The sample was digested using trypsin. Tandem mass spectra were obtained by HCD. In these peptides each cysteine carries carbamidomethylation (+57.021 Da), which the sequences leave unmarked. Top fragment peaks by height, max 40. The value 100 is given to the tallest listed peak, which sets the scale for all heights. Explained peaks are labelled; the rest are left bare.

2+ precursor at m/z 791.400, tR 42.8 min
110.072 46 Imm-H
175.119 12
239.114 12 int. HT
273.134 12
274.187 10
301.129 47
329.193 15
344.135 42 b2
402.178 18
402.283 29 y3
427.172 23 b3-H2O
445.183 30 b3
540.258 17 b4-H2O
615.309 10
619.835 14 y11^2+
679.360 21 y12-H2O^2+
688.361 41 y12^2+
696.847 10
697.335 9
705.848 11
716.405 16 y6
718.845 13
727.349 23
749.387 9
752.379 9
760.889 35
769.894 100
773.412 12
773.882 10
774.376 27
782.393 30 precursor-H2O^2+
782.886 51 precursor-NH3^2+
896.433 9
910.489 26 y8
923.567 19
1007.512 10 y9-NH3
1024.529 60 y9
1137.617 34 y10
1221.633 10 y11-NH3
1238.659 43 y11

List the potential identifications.
(carb)-YHTINGHNAEVRK - firm

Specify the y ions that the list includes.
y3, y6, y8, y9, y10, y11 and y12.